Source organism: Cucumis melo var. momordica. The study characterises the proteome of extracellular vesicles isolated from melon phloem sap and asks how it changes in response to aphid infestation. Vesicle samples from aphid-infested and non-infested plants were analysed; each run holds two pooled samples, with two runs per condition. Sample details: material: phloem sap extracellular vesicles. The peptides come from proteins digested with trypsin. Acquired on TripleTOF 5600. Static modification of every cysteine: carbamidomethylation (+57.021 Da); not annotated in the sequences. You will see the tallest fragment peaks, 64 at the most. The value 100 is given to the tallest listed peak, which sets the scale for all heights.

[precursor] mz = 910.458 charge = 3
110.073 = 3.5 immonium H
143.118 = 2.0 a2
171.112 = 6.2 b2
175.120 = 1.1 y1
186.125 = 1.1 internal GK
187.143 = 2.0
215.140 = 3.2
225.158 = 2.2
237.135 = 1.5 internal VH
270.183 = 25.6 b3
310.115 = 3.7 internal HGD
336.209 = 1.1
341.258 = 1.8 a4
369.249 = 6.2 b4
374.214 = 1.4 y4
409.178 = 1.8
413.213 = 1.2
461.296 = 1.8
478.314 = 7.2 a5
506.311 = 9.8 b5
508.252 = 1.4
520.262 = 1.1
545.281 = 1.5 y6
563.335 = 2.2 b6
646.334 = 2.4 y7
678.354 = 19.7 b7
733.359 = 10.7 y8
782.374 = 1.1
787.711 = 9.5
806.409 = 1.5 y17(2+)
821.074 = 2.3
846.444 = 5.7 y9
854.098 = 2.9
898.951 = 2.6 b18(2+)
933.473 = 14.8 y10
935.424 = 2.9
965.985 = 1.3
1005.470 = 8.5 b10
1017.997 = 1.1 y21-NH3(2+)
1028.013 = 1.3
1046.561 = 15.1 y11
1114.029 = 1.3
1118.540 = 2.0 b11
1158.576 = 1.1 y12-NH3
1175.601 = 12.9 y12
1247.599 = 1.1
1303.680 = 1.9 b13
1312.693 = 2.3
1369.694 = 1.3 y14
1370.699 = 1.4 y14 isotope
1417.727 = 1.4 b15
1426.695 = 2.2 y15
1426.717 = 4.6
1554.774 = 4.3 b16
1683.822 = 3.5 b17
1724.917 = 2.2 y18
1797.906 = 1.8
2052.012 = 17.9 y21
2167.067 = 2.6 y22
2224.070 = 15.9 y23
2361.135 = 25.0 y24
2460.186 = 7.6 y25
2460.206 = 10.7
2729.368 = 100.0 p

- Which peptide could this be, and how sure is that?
  - AVVVHGDPDDLGKGGHELSLSTGNAGAR | 0.99

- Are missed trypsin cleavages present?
  The chain stayed uncut after K13, which makes 1.

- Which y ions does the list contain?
  y1, y4, y6, y7, y8, y9, y10, y11, y12, y14, y15, y17, y18, y21, y22, y23, y24 and y25.

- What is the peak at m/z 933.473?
  That peak, m/z 933.473, is y10: the last 10 residues (SLSTGNAGAR), charge 1+.